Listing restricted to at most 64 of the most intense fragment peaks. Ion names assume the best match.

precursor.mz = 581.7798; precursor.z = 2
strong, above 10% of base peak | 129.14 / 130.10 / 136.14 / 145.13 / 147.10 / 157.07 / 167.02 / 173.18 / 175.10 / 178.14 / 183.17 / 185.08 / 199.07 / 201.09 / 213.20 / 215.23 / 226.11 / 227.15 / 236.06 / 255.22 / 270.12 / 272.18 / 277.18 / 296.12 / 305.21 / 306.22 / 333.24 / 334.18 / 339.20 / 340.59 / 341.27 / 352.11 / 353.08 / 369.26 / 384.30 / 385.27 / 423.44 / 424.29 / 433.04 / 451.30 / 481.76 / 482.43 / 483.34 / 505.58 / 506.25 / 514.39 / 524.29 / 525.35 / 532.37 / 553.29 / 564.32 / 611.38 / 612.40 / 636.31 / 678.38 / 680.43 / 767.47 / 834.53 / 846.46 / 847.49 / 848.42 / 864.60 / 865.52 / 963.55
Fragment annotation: a2 173.18, y5 611.38, y8^2 481.76, y5^2 306.22, y1 175.10, y2 272.18, y7-98 767.47, y5 iso1 612.40, b4 or y3 385.27, b2 201.09, y4 514.39, y6-98 or b7-98 680.43, b2-18 183.17, a3 270.12
Putative peptide: SLPSS(+79.97)PELPR
Conf.: good, 95%
Modifications: phosphorylation on S5; Mass error: +1.7 ppm; Matched intensity: 34%; Backbone bonds with an ion: 5 of 9; Protein match: Dual specificity testis-specific protein kinase 1 (Tesk1, O70146); Precursor neutral mass: 1161.545 Da

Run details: Organism of origin: Mus musculus. Acquisition was done on Orbitrap Fusion Lumos. Fragment m/z values are accurate only to about 0.5.